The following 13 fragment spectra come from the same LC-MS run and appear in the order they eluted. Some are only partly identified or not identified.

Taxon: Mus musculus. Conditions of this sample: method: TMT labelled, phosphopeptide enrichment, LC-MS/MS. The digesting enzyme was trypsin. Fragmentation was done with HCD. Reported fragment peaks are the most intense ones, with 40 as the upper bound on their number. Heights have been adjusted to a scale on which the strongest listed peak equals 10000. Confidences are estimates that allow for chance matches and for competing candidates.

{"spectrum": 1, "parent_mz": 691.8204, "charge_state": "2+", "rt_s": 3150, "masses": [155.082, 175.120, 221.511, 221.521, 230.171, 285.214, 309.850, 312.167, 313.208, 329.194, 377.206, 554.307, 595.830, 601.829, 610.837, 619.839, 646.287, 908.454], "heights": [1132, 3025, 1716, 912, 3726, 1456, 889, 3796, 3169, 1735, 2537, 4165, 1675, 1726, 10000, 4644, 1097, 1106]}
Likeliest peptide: (+229.16)-M(+15.99)PTSS(+79.97)PGAPGR
Posterior probability: 0.40
Not ruled out: (+229.16)-M(+15.99)PTS(+79.97)SPGAPGR (confidence 0.30); (+229.16)-M(+15.99)PT(+79.97)SSPGAPGR (confidence 0.20)
These differ only in where the modification sits.
Organism: Mus musculus
Interpreted peaks under the best match: 175.12 y1; 230.17 whole tag; 312.17 y3-NH3; 329.19 y3; 377.21 b1; 554.31 y6; 908.45 y10-H3PO4

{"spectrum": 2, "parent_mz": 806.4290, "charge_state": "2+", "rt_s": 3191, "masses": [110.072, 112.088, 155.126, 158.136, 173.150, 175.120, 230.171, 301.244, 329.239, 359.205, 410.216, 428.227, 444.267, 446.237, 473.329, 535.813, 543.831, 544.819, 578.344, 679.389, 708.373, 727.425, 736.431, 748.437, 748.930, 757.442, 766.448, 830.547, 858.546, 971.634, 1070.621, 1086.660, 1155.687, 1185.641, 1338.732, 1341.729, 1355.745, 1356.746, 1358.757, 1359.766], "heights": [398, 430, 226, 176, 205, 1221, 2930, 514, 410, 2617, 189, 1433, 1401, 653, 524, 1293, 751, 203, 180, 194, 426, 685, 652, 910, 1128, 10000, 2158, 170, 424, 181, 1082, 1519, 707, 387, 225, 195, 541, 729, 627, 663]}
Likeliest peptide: (+229.16)-VDGK(+229.16)LDS(+79.97)PSR
Posterior probability: 0.99
Precursor mass error: -0.0 ppm
Intensity explained: 70%
Organism: Mus musculus
Order not shown by the fragments: G3-K4, P8-S9
Interpreted peaks: 112.09 imm(R-NH3); 175.12 y1; 230.17 whole tag; 301.24 a1; 329.24 b1; 359.21 y3; 428.23 y4-H3PO4; 444.27 b2; 535.81 y8-H3PO4^2; 543.83 b6^2; 578.34 b7-H3PO4^2; 757.44 prec-H3PO4^2; 830.55 a4; 858.55 b4; 971.63 b5; 1070.62 y8-H3PO4; 1086.66 b6; 1155.69 b7-H3PO4; 1185.64 y9-H3PO4

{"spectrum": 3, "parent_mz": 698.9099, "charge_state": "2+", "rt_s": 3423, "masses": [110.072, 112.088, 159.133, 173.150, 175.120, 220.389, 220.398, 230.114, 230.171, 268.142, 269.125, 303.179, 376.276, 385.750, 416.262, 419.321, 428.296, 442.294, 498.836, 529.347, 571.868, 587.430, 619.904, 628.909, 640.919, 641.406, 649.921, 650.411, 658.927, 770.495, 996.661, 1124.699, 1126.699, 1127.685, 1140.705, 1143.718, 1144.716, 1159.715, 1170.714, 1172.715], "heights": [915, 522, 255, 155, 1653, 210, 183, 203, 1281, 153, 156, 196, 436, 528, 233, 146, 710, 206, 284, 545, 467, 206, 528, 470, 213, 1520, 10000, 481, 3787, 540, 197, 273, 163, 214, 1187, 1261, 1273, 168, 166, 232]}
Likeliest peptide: (+229.16)-K(+229.16)NS(+79.97)ILQR
Posterior probability: 0.99
Precursor mass error: +3.4 ppm
Intensity explained: 49%
Organism: Mus musculus
Order not shown by the fragments: N2-S3
Interpreted peaks: 112.09 imm(R-NH3); 175.12 y1; 230.17 whole tag; 303.18 y2; 416.26 y3; 442.29 b4-H3PO4^2; 498.84 b5-H3PO4^2; 529.35 y4; 587.43 b1; 649.92 prec-H3PO4^2; 770.50 b3-H3PO4; 996.66 b5-H3PO4

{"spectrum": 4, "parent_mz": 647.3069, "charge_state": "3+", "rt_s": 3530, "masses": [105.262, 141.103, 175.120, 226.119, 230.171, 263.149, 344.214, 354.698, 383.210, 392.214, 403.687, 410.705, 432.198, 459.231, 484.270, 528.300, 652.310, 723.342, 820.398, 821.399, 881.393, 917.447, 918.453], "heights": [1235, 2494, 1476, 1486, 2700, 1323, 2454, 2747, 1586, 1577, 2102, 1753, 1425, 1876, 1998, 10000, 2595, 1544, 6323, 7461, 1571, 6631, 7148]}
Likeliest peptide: (+229.16)-NTT(+79.97)PTGAAPPAGMTSTR
Posterior probability: 0.70
Not ruled out: (+229.16)-NT(+79.97)TPTGAAPPAGMTSTR (confidence 0.15)
These differ only in where the modification sits.
Organism: Mus musculus
Interpreted peaks under the best match: 175.12 y1; 226.12 internal PAG; 230.17 whole tag; 344.21 b1; 410.71 y8^2; 459.23 y9^2; 528.30 b3-H3PO4; 652.31 y6; 820.40 y8; 881.39 b6; 917.45 y9; 918.45 y9 M+1

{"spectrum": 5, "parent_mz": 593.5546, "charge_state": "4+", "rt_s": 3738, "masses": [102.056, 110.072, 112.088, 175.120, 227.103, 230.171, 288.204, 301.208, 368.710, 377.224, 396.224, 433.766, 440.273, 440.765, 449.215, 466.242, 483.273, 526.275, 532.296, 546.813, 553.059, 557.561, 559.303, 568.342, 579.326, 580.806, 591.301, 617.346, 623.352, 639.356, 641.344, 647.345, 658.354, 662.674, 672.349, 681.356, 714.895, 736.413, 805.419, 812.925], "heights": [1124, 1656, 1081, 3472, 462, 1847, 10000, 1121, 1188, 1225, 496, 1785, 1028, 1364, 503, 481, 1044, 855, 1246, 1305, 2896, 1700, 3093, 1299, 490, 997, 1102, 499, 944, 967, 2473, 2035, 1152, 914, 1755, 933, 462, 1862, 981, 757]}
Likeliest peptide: (+229.16)-AQRPPEGM(+15.99)S(+79.97)PELPPRDLR
Posterior probability: 0.90
Precursor mass error: +7.4 ppm
Intensity explained: 53%
Organism: Mus musculus
Order not shown by the fragments: Q2-G7, M8-S9, P10-E11, P13-D16
Interpreted peaks: 102.06 imm(E); 112.09 imm(R-NH3); 175.12 y1; 227.10 internal PE; 230.17 whole tag; 288.20 y2; 301.21 b1; 368.71 y6-NH3^2; 377.22 y6^2; 433.77 y7^2; 466.24 internal PPRD; 483.27 b7^2; 546.81 y9^2; 568.34 b3-NH3; 579.33 internal PPRDL; 591.30 b9-H3PO4^2; 639.36 y5-NH3; 736.41 y6-NH3

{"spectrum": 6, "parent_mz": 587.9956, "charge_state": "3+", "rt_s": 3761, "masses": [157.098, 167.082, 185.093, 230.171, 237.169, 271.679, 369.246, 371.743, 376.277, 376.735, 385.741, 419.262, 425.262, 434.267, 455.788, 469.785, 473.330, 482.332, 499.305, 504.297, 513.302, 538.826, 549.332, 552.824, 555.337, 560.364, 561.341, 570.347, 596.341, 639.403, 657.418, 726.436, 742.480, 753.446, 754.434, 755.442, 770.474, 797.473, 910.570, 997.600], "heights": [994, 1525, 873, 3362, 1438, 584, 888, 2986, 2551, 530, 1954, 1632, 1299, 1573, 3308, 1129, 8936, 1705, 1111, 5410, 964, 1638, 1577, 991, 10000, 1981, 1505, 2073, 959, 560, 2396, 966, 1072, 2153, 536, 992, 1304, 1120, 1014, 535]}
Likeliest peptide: (+229.16)-RLPSSPAS(+79.97)PSPK(+229.16)
Posterior probability: 0.99
Precursor mass error: +3.3 ppm
Intensity explained: 73%
Organism: Mus musculus
Order not shown by the fragments: R1-S5
Interpreted peaks: 157.10 internal PS-CO; 167.08 internal PS-H2O; 185.09 internal PS; 230.17 whole tag; 237.17 y2^2; 271.68 y3-H2O^2; 376.28 y1; 376.74 b5-H2O^2; 385.74 b5^2; 425.26 b6-H2O^2; 434.27 b6^2; 469.79 b7^2; 473.33 y2; 482.33 b2-NH3; 504.30 b8-H3PO4^2; 552.82 b9-H3PO4^2; 555.34 prec-H3PO4^3; 560.36 y3; 596.34 b10-H3PO4^2; 639.40 y4-H2O; 657.42 y4; 726.44 y5-H3PO4; 742.48 a5; 753.45 b5-NH3; 770.47 b5; 797.47 y6-H3PO4

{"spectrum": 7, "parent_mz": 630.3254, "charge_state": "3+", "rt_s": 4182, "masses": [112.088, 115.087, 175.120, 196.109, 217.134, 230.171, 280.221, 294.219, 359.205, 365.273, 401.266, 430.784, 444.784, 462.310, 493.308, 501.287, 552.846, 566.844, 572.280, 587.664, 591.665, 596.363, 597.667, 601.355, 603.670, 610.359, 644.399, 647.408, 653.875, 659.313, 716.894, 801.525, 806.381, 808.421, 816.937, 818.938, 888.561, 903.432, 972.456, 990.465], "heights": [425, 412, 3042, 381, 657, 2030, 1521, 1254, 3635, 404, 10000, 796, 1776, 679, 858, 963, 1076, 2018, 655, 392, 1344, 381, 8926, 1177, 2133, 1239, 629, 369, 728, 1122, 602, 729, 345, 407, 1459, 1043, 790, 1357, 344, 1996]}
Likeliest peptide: (+229.16)-K(+229.16)VDSPFSSGS(+79.97)PSR
Posterior probability: 0.95
Precursor mass error: +2.4 ppm
Intensity explained: 74%
Organism: Mus musculus
Order not shown by the fragments: V2-D3, G9-S10, P11-S12
Interpreted peaks: 112.09 imm(R-NH3); 175.12 y1; 230.17 whole tag; 294.22 b1^2; 359.21 y3; 401.27 b3^2; 444.78 b4^2; 493.31 b5^2; 566.84 b6^2; 572.28 y6-H3PO4; 597.67 prec-H3PO4^3; 601.36 b7-H2O^2; 610.36 b7^2; 653.88 b8^2; 659.31 y7-H3PO4; 716.89 b10-H3PO4^2; 801.53 b3; 806.38 y8-H3PO4; 888.56 b4; 903.43 y9-H3PO4; 990.47 y10-H3PO4

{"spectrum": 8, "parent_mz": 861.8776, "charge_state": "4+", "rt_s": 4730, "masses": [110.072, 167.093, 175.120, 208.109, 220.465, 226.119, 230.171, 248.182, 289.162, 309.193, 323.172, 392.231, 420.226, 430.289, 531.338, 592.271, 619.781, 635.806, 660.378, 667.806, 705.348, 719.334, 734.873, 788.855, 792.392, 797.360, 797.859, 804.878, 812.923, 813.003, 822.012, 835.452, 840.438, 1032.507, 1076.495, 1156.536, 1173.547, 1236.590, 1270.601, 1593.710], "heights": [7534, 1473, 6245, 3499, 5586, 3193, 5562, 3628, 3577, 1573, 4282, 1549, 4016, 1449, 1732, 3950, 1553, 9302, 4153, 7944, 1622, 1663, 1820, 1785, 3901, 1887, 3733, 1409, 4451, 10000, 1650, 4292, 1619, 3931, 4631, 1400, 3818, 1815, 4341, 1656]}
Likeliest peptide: (+229.16)-SLTEM(+15.99)SSDFGHSS(+79.97)PPPQPPSM(+15.99)NSLSSENR
Posterior probability: 0.50
Not ruled out: (+229.16)-SLTEM(+15.99)SSDFGHS(+79.97)SPPPQPPSM(+15.99)NSLSSENR (confidence 0.15); (+229.16)-SLTEM(+15.99)S(+79.97)SDFGHSSPPPQPPSM(+15.99)NSLSSENR (confidence 0.10); (+229.16)-SLTEM(+15.99)SS(+79.97)DFGHSSPPPQPPSM(+15.99)NSLSSENR (confidence 0.10)
These differ only in where the modification sits.
Organism: Mus musculus
Interpreted peaks under the best match: 110.07 imm(H); 175.12 y1; 230.17 whole tag; 289.16 y2; 323.17 internal PPQ; 420.23 internal PPPQ; 430.29 b2; 531.34 b3; 592.27 y5; 635.81 y12-CH4SO^2; 660.38 b4; 667.81 y12^2; 705.35 y6; 719.33 b11^2; 792.39 y7; 797.36 b13-H3PO4^2; 822.01 y22^3; 1032.51 b8-CH4SO; 1076.50 y10-CH4SO; 1270.60 y12-CH4SO; 1593.71 b13-H3PO4

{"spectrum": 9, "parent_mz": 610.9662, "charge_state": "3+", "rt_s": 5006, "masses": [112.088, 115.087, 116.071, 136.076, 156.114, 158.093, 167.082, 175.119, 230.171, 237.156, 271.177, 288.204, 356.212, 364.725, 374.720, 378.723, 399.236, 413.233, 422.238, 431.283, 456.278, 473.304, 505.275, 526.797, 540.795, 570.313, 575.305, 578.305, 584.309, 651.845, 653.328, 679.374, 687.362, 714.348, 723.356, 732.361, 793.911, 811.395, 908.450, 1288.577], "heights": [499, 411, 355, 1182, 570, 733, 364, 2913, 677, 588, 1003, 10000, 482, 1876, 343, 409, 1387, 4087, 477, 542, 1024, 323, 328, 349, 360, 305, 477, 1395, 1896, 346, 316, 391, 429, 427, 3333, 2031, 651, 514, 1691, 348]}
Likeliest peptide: (+229.16)-SRPWS(+79.97)PSASYDLR
Posterior probability: 0.99
Precursor mass error: +5.6 ppm
Intensity explained: 73%
Organism: Mus musculus
Order not shown by the fragments: S1-R2, P3-W4, S7-A8, S9-D11
Interpreted peaks: 112.09 imm(R-NH3); 136.08 imm(Y); 158.09 y1-NH3; 175.12 y1; 230.17 whole tag; 237.16 b2^2; 271.18 y2-NH3; 288.20 y2; 378.72 b4^2; 413.23 b5-H3PO4^2; 456.28 b2-NH3; 473.30 b2; 505.28 b7-H3PO4^2; 540.80 b8-H3PO4^2; 578.31 prec-H3PO4^3; 584.31 b9-H3PO4^2; 653.33 y5; 723.36 b11-H3PO4^2; 811.40 y7; 908.45 y8

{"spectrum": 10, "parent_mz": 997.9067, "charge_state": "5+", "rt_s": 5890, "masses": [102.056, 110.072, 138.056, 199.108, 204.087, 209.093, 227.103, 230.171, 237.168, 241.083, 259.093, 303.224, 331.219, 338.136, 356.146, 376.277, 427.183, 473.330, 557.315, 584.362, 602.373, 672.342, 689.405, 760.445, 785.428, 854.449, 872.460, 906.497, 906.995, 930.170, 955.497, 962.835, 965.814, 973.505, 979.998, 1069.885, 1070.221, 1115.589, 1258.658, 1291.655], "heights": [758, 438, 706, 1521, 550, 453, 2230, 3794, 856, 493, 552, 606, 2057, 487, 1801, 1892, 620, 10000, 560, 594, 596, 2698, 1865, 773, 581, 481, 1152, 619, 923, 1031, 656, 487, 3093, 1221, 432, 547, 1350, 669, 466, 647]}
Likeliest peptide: (+229.16)-TPEDISTPPEGTK(+229.16)PC(+57.02)LQTPVTSERGS(+79.97)PIVQEPEEASEPK(+229.16)
Posterior probability: 0.45
Not ruled out: (+229.16)-TPEDISTPPEGTK(+229.16)PC(+57.02)LQT(+79.97)PVTSERGSPIVQEPEEASEPK(+229.16) (confidence 0.25); (+229.16)-TPEDISTPPEGTK(+229.16)PC(+57.02)LQTPVTS(+79.97)ERGSPIVQEPEEASEPK(+229.16) (confidence 0.10); (+229.16)-TPEDISTPPEGTK(+229.16)PC(+57.02)LQTPVT(+79.97)SERGSPIVQEPEEASEPK(+229.16) (confidence 0.05)
These differ only in where the modification sits.
Organism: Mus musculus
Interpreted peaks under the best match: 102.06 imm(E); 199.11 internal TP; 209.09 internal PE-H2O; 227.10 internal PE; 230.17 whole tag; 237.17 y2^2; 241.08 internal EE-H2O; 259.09 internal EE; 303.22 a1; 331.22 b1; 338.14 internal EPE-H2O; 356.15 internal EPE; 376.28 y1; 427.18 internal PEEA; 473.33 y2; 557.32 b3; 584.36 y3-H2O; 602.37 y3; 672.34 b4; 689.41 y4; 760.45 y5; 785.43 b5; 854.45 b6-H2O; 872.46 b6; 906.50 b13^2; 907.00 b13^2 M+1; 955.50 b7-H2O; 973.51 b7; 1115.59 y8

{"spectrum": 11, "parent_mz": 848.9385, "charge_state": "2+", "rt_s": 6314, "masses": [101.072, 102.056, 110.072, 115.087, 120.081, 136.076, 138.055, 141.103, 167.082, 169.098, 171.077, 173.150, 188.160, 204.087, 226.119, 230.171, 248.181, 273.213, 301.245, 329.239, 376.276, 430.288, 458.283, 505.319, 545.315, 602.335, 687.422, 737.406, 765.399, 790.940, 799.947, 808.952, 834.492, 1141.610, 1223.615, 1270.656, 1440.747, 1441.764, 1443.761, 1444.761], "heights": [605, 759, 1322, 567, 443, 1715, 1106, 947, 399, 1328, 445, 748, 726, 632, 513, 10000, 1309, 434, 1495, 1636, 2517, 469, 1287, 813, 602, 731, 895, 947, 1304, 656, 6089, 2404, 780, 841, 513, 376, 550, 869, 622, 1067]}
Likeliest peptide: (+229.16)-VESGYFS(+79.97)LEK(+229.16)
Posterior probability: 0.99
Precursor mass error: +5.8 ppm
Intensity explained: 66%
Order not shown by the fragments: F6-L8
Interpreted peaks: 102.06 imm(E); 120.08 imm(F); 136.08 imm(Y); 230.17 whole tag; 301.25 a1; 329.24 b1; 376.28 y1; 430.29 a2; 458.28 b2; 505.32 y2; 545.32 b3; 602.34 b4; 687.42 y4-H3PO4; 737.41 a5; 765.40 b5; 799.95 prec-H3PO4^2; 834.49 y5-H3PO4; 1141.61 y8-H3PO4; 1223.62 b9-H3PO4; 1270.66 y9-H3PO4

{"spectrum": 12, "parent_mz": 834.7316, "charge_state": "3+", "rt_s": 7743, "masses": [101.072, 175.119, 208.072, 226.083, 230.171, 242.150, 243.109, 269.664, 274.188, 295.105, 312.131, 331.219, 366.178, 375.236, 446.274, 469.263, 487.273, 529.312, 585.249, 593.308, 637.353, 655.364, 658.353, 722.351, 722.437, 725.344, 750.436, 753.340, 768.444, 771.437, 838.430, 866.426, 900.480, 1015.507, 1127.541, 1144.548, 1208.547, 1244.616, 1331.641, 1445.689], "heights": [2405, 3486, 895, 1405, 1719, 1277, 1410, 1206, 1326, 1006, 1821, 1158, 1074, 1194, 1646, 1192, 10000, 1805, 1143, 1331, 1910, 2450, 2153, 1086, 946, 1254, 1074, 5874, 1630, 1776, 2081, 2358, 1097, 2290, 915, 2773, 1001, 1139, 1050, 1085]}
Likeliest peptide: (+229.16)-TSS(+79.97)PAIQNSVEDELEM(+15.99)ATVR
Posterior probability: 0.75
Not ruled out: (+229.16)-TS(+79.97)SPAIQNSVEDELEM(+15.99)ATVR (confidence 0.25)
These differ only in where the modification sits.
Organism: Mus musculus
Interpreted peaks under the best match: 101.07 imm(Q); 175.12 y1; 230.17 whole tag; 242.15 internal IQ; 243.11 internal QN; 274.19 y2; 331.22 b1; 375.24 y3; 446.27 y4; 487.27 b3-H3PO4; 529.31 y5-CH4SO; 585.25 b3; 593.31 y5; 655.36 b5-H3PO4; 658.35 y6-CH4SO; 722.35 y6; 725.34 a5; 753.34 b5; 768.44 b6-H3PO4; 771.44 y7-CH4SO; 838.43 a6; 866.43 b6; 900.48 y8-CH4SO; 1015.51 y9-CH4SO; 1144.55 y10-CH4SO; 1208.55 y10

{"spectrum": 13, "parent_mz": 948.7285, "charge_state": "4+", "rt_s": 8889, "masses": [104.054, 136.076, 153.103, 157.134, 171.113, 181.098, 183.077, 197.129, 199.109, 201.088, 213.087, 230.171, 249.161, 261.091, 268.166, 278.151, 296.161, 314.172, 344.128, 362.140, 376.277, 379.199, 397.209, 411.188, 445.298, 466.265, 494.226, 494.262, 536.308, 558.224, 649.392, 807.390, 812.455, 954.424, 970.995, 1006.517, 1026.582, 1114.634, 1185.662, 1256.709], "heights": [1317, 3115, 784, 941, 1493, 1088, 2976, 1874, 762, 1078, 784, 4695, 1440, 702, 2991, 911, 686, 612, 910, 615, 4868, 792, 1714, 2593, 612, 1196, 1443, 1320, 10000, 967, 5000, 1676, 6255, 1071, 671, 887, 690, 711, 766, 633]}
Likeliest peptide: (+42.01)-SALT(+79.97)PPTDM(+15.99)PTPTTDK(+229.16)ITQAAMETIYLC(+57.02)K(+229.16)
Posterior probability: 0.75
Not ruled out: (+42.01)-SALT(+79.97)PPTDMPTPTTDK(+229.16)ITQAAM(+15.99)ETIYLC(+57.02)K(+229.16) (confidence 0.10)
These differ only in where the modification sits.
Interpreted peaks under the best match: 104.05 imm(M); 136.08 imm(Y); 171.11 internal PT-CO; 181.10 internal PT-H2O; 183.08 b2-H2O; 199.11 internal PT; 201.09 b2; 230.17 whole tag; 261.09 internal ME; 296.16 b3-H2O; 314.17 b3; 344.13 internal MET-H2O; 362.14 internal MET; 376.28 y1; 397.21 b4-H3PO4; 411.19 internal PPTD; 494.26 b5-H3PO4; 536.31 y2; 558.22 internal PPTDM(+15.99); 649.39 y3; 807.39 b8-H3PO4; 812.46 y4; 954.42 b9-H3PO4; 1026.58 y6